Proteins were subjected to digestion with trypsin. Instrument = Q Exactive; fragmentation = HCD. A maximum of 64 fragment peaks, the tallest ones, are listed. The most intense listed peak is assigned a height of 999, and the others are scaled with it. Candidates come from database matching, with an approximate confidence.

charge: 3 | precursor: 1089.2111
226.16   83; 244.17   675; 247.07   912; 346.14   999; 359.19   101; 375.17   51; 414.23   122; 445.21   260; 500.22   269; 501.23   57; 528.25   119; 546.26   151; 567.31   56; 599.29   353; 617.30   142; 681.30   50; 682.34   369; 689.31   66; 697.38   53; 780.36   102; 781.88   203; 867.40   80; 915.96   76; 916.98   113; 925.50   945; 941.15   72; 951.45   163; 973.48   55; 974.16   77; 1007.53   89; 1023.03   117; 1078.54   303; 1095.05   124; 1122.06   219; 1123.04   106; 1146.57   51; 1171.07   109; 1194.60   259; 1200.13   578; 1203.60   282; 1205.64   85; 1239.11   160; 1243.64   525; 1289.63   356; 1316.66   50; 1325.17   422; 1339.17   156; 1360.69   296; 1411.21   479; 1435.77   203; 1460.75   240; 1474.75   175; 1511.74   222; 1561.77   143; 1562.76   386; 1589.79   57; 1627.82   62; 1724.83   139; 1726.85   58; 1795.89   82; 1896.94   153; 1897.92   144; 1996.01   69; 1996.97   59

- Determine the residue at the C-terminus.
  Lysine [K].

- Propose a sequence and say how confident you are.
  DMVVTAYSPLGSPDRPWAKPGDPQLLDDPK, probability 99%

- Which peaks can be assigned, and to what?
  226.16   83 y2-H2O; 244.17   675 y2; 247.07   912 b2; 346.14   999 b3; 359.19   101 y3; 375.17   51 ?; 414.23   122 ?; 445.21   260 b4; 500.22   269 ?; 501.23   57 ?; 528.25   119 b5-H2O; 546.26   151 b5; 567.31   56 ?; 599.29   353 b6-H2O; 617.30   142 b6; 681.30   50 ?; 682.34   369 internal-PQLLDD; 689.31   66 ?; 697.38   53 ?; 780.36   102 b7; 781.88   203 ?; 867.40   80 b8; 915.96   76 ?; 916.98   113 y16^2; 925.50   945 y8; 941.15   72 ?; 951.45   163 ?; 973.48   55 ?; 974.16   77 ?; 1007.53   89 ?; 1023.03   117 y18^2; 1078.54   303 ?; 1095.05   124 y20^2; 1122.06   219 ?; 1123.04   106 ?; 1146.57   51 ?; 1171.07   109 b22^2; 1194.60   259 y11; 1200.13   578 y22^2; 1203.60   282 ?; 1205.64   85 ?; 1239.11   160 ?; 1243.64   525 y23^2; 1289.63   356 ?; 1316.66   50 y24-NH3^2; 1325.17   422 y24^2; 1339.17   156 ?; 1360.69   296 y25^2; 1411.21   479 y26^2; 1435.77   203 ?; 1460.75   240 y27^2; 1474.75   175 ?; 1511.74   222 b28^2; 1561.77   143 ?; 1562.76   386 ?; 1589.79   57 ?; 1627.82   62 ?; 1724.83   139 ?; 1726.85   58 ?; 1795.89   82 ?; 1896.94   153 ?; 1897.92   144 ?; 1996.01   69 ?; 1996.97   59 ?

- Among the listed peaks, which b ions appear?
  b2, b3, b4, b5, b6, b7, b8, b22 and b28.